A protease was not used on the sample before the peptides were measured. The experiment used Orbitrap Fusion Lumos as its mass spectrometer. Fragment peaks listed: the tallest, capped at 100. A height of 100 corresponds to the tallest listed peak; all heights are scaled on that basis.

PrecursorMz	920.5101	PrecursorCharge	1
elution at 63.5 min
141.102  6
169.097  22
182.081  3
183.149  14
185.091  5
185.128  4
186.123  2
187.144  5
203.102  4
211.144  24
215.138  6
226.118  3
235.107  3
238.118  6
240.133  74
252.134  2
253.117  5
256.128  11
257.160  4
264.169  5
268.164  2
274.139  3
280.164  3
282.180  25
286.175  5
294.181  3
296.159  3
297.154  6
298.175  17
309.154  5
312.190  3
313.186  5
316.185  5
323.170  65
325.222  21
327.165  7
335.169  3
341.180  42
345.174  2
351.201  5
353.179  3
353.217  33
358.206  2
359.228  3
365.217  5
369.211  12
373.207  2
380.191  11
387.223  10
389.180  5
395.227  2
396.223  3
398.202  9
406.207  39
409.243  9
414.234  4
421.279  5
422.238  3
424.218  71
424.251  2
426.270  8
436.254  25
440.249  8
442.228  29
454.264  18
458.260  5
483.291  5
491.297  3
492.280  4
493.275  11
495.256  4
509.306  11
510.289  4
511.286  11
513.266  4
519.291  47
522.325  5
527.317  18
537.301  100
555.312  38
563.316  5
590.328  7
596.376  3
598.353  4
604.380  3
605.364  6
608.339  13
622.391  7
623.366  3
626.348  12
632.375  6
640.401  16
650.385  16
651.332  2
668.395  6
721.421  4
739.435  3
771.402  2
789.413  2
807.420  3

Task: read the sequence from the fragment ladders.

Precursor neutral mass is 919.503 Da (m/z 920.5101, charge state 1+).

Start at 19.018 (water plus a proton) and follow the y series from the C-terminus:
y1 182.081: +163.063 = Y
y2 253.117: +71.036 = A
y? 807.420: +554.303 = residues left unassigned
Between the last y ion and the whole peptide (MH+): 113.09 = L/I

b ladder from the N-terminus, baseline proton = 1.007:
b2 211.144: +210.137 = possibly L/I + P (order not shown)
b3 282.180: +71.036 = A
b4 353.217: +71.037 = A
b5 454.264: +101.047 = T
b6 555.312: +101.048 = T
b7 668.395: +113.083 = L/I
b8 739.435: +71.040 = A
Spacing between the final b ion and MH+ minus water: 163.06 = Y

b 211.144 plus y 807.420 differs from the neutral mass plus two protons by 97.05 = P

IPAATTIAY, calculated mass 919.501 Da, is the peptide that was matched. The steps do not tell L from I, so the letters chosen there are not shown by the ladders.

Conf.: 0.99
Fragment ions: {"b6-H2O": 537.301, "int(PAA)": 240.133, "int(PAAT)": 341.180, "b6": 555.312, "b4": 353.217, "int(PAATT)": 442.228, "b5-H2O": 436.254, "b3": 282.180, "b2": 211.144, "a4": 325.222, "a6": 527.317, "b5": 454.264, "int(TTI-H2O)": 298.175, "b7-H2O": 650.385, "a7": 640.401, "a2": 183.149, "int(ATT-H2O)": 256.128, "int(ATTI)": 387.223, "a5": 426.270, "b7": 668.395, "y2": 253.117, "int(TTI)": 316.185, "int(TIA)": 286.175, "b8-H2O": 721.421, "b8": 739.435, "int(ATT)": 274.139, "y8": 807.420, "y1": 182.081, "y2-H2O": 235.107, "int(TIA-H2O)": 268.164, "int(AATT)": 345.174, "y8-H2O": 789.413}